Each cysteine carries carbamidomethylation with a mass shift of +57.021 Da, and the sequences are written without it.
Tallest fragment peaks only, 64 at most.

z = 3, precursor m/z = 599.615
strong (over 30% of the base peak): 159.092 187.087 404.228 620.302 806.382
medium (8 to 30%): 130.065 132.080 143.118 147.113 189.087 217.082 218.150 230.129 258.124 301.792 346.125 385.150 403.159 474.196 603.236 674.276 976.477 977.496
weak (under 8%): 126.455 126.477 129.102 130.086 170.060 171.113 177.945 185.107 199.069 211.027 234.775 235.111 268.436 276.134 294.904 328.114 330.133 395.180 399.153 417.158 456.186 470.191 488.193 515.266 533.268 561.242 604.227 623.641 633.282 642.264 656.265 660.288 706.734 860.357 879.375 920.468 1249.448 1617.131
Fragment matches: y1 at 147.113, y2 at 218.150, y3 at 404.228, y4 at 533.268, y5 at 620.302, y6 at 806.382, y8 at 976.477, b2 at 258.124, b4 at 474.196, b5 at 603.236, b6 at 674.276, y1-H2O at 129.102, y1-NH3 at 130.086, y4-H2O at 515.266, y6-NH3++ at 395.180, b4-H2O at 456.186, b6-H2O at 656.265, b8-H2O at 860.357, a2 at 230.129, int GI-CO at 143.118, int GI at 171.113, int SE-CO at 189.087, int SE-H2O at 199.069, int SE at 217.082, int AFG at 276.134, int SEE-H2O at 328.114, int SEE at 346.125, int WSE-H2O at 385.150, int WSE at 403.159, int SEEA at 417.158, immonium W at 159.092
Suggested sequence: AWSEEAFGIWSEWAK (99%)
Mods: none
Chemical formula: C86H113N19O24
Theoretical neutral mass: 1795.8206 Da
Matched intensity: 75%
Backbone bonds with an ion: 11 of 14
Neutral mass: 1795.823 Da

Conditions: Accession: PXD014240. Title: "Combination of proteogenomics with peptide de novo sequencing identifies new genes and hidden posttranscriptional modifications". This one is from Sordaria macrospora. Sample conditions: strain: R19027 (wild type); genotype: wild type; genome: PRJNA391581; material: mycelium; time: 7 days; medium: BMM liquid medium; method: trypsin digestion, pH 8. Digestion protease: trypsin.